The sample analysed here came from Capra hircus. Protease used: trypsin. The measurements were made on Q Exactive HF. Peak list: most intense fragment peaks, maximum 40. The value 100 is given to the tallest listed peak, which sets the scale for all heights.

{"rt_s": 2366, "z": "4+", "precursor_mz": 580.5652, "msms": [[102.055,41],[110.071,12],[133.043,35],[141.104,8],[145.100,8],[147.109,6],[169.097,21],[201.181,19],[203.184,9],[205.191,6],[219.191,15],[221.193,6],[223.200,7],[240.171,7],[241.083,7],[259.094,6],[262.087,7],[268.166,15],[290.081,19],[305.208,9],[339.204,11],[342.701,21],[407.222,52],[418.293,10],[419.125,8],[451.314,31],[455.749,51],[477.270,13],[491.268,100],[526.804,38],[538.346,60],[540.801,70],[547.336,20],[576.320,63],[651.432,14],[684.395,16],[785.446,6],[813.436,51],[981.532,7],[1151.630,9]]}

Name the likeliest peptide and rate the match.
[+304.2054]-LEHEPAVAVC[+57.0215]EELSK[+304.2054] (firm, 99%)

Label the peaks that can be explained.
102.055,Imm-E
110.071,Imm-H
133.043,Imm-C(cam)
169.097,int PA
241.083,int EE-H2O
259.094,int EE
268.166,int PAV
290.081,int C[+57.0215]E
339.204,int PAVA
342.701,b3++
407.222,b4++
418.293,b1
451.314,y1
455.749,b5++
491.268,b6++
538.346,y2
540.801,b7++
547.336,b2
576.320,b8++
651.432,y3
684.395,b3
785.446,a4
813.436,b4
981.532,b6
1151.630,b8

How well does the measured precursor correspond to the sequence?
Since the calculated m/z is 580.5673, the error works out to -3.6 ppm.

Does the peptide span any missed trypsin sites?
Zero.

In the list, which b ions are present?
b1, b2, b3, b4, b5, b6, b7 and b8.